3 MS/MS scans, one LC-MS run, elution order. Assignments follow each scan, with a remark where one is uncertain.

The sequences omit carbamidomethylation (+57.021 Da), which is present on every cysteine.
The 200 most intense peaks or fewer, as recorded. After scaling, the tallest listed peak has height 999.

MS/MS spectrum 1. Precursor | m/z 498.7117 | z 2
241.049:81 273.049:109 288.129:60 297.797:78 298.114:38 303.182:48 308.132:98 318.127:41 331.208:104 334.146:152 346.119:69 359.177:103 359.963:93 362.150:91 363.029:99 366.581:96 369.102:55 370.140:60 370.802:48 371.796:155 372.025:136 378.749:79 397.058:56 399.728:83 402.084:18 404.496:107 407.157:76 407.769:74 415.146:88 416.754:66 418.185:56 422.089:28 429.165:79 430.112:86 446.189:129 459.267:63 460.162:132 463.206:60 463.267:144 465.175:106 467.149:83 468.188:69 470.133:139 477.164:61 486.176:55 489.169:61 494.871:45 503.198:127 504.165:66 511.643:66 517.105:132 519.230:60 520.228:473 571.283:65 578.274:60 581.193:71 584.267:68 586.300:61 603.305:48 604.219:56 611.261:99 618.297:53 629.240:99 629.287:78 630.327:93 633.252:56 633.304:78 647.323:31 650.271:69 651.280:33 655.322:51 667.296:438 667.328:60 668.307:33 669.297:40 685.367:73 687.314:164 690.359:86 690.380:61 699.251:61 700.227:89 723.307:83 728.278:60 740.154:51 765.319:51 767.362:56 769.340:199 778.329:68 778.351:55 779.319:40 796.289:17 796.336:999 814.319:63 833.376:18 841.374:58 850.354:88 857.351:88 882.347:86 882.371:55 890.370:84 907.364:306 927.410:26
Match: AEEFGCQR
Confidence: 0.95
Formula: C40H61N13O15S | Monoisotopic mass: 995.4131 Da | Order taken from the database: A1-E2, C6-R8
Annotation: 346.119 -> internal GCQ | 463.206 -> y3 | 503.198 -> y4-NH3 | 520.228 -> y4 | 650.271 -> y5-NH3 | 667.296 -> y5 | 778.329 -> y6-H2O | 779.319 -> y6-NH3 | 796.336 -> y6 | 907.364 -> y7-H2O

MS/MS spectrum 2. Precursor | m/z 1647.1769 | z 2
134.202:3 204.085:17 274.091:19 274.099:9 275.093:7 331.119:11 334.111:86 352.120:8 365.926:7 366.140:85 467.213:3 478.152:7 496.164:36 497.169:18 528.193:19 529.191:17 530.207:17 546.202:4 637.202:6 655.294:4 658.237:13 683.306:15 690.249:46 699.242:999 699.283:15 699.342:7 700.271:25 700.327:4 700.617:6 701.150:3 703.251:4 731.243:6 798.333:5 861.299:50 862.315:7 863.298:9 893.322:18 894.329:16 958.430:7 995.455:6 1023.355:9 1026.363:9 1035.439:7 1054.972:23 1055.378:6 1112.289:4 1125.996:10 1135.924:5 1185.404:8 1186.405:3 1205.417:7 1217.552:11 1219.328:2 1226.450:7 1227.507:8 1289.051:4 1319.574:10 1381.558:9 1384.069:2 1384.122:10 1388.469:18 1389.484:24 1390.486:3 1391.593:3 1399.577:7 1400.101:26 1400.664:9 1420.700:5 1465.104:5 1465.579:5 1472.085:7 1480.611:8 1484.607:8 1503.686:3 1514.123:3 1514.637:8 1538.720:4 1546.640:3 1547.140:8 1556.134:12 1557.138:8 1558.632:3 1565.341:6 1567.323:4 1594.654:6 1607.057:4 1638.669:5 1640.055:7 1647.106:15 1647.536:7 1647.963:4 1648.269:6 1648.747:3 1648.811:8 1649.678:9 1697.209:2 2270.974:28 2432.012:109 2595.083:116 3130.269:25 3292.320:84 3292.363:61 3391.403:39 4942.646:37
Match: unknown

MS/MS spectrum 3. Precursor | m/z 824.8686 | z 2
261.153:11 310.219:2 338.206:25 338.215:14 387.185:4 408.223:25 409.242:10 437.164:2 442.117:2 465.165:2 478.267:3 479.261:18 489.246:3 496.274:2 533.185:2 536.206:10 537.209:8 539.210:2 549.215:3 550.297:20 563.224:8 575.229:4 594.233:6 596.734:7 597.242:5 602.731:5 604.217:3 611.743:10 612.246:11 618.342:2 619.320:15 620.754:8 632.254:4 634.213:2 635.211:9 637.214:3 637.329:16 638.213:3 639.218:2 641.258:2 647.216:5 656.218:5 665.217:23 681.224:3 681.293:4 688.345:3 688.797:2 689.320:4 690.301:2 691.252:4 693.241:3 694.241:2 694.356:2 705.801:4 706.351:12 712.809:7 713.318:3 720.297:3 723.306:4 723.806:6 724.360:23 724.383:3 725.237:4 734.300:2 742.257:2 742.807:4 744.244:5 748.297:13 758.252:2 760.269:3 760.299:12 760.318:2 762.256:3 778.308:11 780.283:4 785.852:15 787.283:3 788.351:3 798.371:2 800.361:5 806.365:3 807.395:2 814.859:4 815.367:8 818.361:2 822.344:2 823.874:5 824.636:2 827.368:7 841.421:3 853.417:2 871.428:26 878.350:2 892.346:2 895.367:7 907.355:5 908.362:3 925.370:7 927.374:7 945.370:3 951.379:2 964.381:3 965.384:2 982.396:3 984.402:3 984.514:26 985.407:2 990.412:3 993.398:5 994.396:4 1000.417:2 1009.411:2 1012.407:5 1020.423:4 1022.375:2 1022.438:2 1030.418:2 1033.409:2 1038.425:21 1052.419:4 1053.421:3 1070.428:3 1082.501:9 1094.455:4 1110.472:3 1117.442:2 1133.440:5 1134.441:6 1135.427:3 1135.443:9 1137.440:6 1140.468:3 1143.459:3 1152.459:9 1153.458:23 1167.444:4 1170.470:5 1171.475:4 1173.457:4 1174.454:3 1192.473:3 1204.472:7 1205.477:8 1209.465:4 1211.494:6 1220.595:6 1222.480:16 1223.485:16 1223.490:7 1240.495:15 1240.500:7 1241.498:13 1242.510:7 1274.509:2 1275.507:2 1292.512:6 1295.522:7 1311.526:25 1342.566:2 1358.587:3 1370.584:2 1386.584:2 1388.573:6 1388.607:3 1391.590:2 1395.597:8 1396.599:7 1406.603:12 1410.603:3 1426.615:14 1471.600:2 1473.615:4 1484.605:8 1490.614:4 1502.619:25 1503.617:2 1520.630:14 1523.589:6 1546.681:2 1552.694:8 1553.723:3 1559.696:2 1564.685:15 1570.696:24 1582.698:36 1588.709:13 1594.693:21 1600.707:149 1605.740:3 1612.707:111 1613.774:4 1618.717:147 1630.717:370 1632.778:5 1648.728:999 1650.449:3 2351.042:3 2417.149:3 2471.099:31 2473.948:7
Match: KNTDMSYDGSMKGSK
Confidence: 0.80
Annotation: 550.297 -> y5 | 619.320 -> y6-H2O | 637.329 -> y6 | 694.356 -> y7 | 742.807 -> b14-H2O 2+ | 822.344 -> b7-H2O | 984.402 -> a9 | 985.407 -> a9 isotope | 1012.407 -> b9 | 1358.587 -> b12 | 1388.573 -> y13-H2O | 1406.603 -> y13 | 1484.605 -> b14-H2O | 1502.619 -> b14 | 1503.617 -> b14 isotope | 1520.630 -> y14 | 1648.728 -> parent

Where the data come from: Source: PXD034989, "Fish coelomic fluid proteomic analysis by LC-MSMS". enzyme=trypsin. Note that the instrument was timsTOF Pro.